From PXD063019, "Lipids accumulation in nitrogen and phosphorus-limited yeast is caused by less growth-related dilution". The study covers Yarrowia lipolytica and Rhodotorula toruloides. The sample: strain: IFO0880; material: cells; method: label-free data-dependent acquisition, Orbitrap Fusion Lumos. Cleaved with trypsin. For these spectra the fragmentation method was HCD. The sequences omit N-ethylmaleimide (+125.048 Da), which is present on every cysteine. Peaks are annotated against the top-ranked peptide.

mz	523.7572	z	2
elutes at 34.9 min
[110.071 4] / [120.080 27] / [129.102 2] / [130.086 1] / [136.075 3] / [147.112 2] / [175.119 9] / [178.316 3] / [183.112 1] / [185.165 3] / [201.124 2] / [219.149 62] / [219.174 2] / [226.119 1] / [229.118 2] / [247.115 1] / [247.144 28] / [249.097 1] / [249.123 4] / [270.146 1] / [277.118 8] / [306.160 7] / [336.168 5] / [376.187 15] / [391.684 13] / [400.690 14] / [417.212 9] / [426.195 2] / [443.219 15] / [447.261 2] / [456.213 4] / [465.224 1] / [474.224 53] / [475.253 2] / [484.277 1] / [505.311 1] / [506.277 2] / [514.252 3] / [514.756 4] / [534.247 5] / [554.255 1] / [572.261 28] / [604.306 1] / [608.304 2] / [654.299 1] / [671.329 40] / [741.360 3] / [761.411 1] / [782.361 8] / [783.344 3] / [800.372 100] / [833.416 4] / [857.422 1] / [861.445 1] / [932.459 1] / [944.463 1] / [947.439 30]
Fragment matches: {"y1 +R": 175.119, "y2 +M": 306.160, "y3 +H": 443.219, "y4 +E": 572.261, "y5 +V": 671.329, "y5++": 336.168, "y6 +E": 800.372, "y6++": 400.690, "y7 +F": 947.439, "y7++": 474.224, "b2 +VF": 247.144, "b3 +E": 376.187, "b4 +V": 475.253, "b6 +EH": 741.360, "y3-NH3": 426.195, "y4-H2O": 554.255, "y5-NH3": 654.299, "y6-H2O": 782.361, "y6-NH3": 783.344, "y6-H2O++": 391.684, "y7-H2O++": 465.224, "a2": 219.149, "a4": 447.261, "parent-H2O++": 514.756, "EV-CO internal": 201.124, "EV internal": 229.118, "FE-CO internal": 249.123, "FE internal": 277.118, "immonium H": 110.071, "immonium F": 120.080}
Leading candidate: VFEVEHMR (near certain)
Modifications: none
Monoisotopic mass: 1045.5015 Da
Precursor mass error: -1.6 ppm
Share of listed intensity explained: 89%
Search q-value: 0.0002
Measured neutral mass: 1045.500 Da